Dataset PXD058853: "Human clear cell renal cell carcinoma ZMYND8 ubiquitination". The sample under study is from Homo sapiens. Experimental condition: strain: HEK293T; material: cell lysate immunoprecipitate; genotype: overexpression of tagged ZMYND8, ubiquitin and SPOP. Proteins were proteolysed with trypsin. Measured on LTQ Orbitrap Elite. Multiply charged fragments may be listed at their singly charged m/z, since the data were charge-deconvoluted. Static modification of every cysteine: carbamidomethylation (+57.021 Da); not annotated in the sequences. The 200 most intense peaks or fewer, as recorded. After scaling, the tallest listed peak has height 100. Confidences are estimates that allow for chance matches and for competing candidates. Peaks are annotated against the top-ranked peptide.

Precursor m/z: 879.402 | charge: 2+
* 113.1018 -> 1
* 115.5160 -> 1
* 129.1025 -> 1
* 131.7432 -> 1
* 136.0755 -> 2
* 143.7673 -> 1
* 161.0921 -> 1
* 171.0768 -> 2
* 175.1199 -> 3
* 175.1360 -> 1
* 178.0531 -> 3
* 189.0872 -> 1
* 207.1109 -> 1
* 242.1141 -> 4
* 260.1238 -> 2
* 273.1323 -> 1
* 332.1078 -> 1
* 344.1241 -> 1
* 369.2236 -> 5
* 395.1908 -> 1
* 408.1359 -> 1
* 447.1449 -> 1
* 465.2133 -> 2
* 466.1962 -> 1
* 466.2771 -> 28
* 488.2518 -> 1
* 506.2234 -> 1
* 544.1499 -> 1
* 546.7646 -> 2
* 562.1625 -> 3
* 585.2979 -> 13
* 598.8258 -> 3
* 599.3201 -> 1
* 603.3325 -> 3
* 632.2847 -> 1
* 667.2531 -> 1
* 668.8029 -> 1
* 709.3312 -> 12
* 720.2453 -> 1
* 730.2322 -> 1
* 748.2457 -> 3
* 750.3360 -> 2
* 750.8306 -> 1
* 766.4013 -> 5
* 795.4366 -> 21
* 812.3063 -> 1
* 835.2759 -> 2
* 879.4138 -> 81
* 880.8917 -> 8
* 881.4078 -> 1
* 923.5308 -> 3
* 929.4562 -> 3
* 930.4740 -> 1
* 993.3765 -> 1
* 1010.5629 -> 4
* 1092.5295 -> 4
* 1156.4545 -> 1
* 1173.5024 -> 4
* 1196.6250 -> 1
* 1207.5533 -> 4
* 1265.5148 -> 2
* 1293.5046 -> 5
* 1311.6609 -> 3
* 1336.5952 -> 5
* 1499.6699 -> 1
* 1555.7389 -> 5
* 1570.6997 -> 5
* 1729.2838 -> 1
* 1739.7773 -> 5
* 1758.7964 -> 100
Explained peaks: 175.1199 = y1; 332.1078 = b3; 488.2518 = y4; 544.1499 = b5-H2O; 562.1625 = b5; 585.2979 = y5; 598.8258 = y10 2+; 720.2453 = a6; 730.2322 = b6-H2O; 748.2457 = b6; 795.4366 = y7; 835.2759 = b7; 923.5308 = y8; 1010.5629 = y9; 1173.5024 = b10; 1311.6609 = y11; 1555.7389 = y13
ID: SDEDDWSKPLPPSER 0.99
Monoisotopic mass: 1756.7904 Da | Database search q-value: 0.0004 | Protein match: ATP-dependent RNA helicase DDX3X (DDX3X, O00571) | Protein positions: 131-145 | Observed mass: 1756.789 Da | Residues whose order the peaks leave open: S1-D2, P9-L10, P12-E14